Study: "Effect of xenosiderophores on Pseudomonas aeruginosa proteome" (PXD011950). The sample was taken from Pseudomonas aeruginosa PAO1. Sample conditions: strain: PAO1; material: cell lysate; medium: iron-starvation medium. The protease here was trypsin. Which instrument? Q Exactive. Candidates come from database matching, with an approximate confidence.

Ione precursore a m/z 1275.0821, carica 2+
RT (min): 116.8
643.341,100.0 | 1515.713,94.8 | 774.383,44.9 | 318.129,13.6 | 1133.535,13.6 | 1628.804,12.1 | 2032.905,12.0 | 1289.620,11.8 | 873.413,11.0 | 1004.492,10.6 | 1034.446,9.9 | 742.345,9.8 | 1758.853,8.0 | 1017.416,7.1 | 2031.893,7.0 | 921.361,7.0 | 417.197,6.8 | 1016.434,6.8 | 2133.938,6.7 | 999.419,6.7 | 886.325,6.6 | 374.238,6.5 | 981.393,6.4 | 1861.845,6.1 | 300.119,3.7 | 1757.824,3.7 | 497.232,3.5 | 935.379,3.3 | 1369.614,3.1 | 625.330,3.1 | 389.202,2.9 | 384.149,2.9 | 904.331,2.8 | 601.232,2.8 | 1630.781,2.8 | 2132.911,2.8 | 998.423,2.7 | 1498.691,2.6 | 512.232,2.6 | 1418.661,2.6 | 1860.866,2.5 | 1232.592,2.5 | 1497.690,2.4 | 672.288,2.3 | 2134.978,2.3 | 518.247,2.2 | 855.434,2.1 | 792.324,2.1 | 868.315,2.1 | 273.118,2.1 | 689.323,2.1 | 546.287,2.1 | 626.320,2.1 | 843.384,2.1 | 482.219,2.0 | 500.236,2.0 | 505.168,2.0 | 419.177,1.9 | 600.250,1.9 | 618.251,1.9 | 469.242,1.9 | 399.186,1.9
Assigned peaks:
- 374.238: y3 +NIK
- 546.287: y5 +GD
- 643.341: y6 +P
- 774.383: y7 +M
- 1004.492: y9 +MV
- 1133.535: y10 +E
- 1232.592: y11 +V
- 1289.620: y12 +G
- 1418.661: y13 +E
- 1515.713: y14 +P
- 1628.804: y15 +L
- 1757.824: y16 +E
- 1860.866: y17 +C
- 2031.893: y19 +GN
- 318.129: b3 +TTD
- 417.197: b4 +V
- 518.247: b5 +T
- 792.324: b8 +GNC
- 921.361: b9 +E
- 1034.446: b10 +L
- 625.330: y6-H2O
- 626.320: y6-NH3
- 855.434: y8-H2O
- 1497.690: y14-H2O
- 1498.691: y14-NH3
- 300.119: b3-H2O
- 399.186: b4-H2O
- 500.236: b5-H2O
- 672.288: b7-NH3
- 904.331: b9-NH3
- 1016.434: b10-H2O
- 1017.416: b10-NH3
- 389.202: a4
- 273.118: internal TGN
- 384.149: internal PGDN
- 497.232: internal PGDNI
- 512.232: internal PEGVE
- 2032.905: y19 isotope
Proposed peptide: TTDVTGNCELPEGVEMVMPGDNIK
Match confidence: 99%
Modifications: none
Elemental formula: C105H173N27O40S3
Calculated monoisotopic mass: 2548.1495 Da
Cleavages seen: 16 of 23
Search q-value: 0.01
Observed mass: 2548.150 Da
Order not fixed by the main ion series: T1-D3, G6-N7, M16-V17, G20-D21, N22-K24